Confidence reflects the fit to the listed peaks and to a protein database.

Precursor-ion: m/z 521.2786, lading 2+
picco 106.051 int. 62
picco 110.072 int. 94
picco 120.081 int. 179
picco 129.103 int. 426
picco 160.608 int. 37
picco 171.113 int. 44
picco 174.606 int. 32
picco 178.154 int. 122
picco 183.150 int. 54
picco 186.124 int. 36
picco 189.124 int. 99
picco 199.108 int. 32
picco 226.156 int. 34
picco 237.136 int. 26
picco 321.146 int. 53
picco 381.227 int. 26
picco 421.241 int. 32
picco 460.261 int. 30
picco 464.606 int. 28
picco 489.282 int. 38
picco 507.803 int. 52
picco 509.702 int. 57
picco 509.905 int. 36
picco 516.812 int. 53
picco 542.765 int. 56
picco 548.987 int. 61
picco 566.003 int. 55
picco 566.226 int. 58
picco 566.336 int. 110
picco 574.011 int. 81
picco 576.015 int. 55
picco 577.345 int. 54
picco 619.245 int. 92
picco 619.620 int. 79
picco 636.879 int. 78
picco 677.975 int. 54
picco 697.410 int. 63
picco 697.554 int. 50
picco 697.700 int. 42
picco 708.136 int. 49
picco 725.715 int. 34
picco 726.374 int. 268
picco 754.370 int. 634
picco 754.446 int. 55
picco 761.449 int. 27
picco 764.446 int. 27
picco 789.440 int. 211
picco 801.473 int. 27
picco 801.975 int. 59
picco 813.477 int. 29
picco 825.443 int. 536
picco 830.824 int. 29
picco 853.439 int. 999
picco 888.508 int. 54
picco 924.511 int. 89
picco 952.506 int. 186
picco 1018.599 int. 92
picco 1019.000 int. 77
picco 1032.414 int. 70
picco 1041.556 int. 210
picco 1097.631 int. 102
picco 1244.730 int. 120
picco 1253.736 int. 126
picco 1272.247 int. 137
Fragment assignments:
189.124 → y2 +VA
421.241 → y7++
321.146 → b5++
754.370 → b6 +L
853.439 → b7 +V
952.506 → b8 +V
171.113 → y2-H2O
789.440 → b7-CH4SO
888.508 → b8-CH4SO
726.374 → a6
825.443 → a7
924.511 → a8
489.282 → p-CH4SO++
1041.556 → p
110.072 → immonium H
Ranked matches:
1. AEHRM[+15.9949]LVVA 98%
Modified residues: oxidation on M5; Chemical formula: C44H76N14O13S; Monoisotopic mass: 1040.5437 Da; Precursor error: -1.0 ppm; Backbone bonds with an ion: 5 of 8

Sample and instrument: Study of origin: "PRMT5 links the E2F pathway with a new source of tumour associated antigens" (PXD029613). The biological material was derived from Homo sapiens. Recorded for this sample: strain: HCT116; material: colon cancer cells. Note that the peptides were measured with no protease digestion. Measured on Orbitrap Fusion Lumos.